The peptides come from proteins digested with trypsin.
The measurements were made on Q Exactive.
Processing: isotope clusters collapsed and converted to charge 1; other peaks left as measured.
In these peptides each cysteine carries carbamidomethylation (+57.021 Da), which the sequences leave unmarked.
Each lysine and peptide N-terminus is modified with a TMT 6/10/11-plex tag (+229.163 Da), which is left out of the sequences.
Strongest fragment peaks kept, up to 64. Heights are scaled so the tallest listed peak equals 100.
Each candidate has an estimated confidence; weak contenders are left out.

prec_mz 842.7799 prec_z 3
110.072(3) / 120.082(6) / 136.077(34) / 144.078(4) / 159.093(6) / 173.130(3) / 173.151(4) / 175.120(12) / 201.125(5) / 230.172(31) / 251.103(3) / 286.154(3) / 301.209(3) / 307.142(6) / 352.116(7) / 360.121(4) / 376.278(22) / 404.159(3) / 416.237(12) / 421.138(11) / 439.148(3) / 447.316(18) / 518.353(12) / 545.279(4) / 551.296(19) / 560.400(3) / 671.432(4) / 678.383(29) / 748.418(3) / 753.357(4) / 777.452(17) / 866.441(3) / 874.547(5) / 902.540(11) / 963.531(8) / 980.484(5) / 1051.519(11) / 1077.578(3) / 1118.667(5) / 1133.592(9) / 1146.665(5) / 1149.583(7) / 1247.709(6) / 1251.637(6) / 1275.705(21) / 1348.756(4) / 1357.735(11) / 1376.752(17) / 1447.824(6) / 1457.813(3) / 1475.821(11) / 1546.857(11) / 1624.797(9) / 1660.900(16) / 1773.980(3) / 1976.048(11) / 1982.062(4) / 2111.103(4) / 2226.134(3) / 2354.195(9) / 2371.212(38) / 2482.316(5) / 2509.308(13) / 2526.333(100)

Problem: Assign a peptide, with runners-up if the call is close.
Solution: ADEKPFETVANLSDFTQR (0.99)

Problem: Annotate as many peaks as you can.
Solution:
120.082	imm(F)
175.120	y1
230.172	whole tag
286.154	y2-NH3
301.209	b1
416.237	b2
545.279	b3
551.296	y4
753.357	y6
866.441	y7
874.547	a4
902.540	b4
980.484	y8
1051.519	y9
1118.667	a6
1146.665	b6
1247.709	a7
1251.637	y11
1275.705	b7
1348.756	a8
1376.752	b8
1447.824	a9
1457.813	b9-H2O
1475.821	b9
1546.857	b10
1624.797	y14
1660.900	b11
1773.980	b12
1976.048	b14
1982.062	y15
2111.103	y16
2226.134	y17
2526.333	p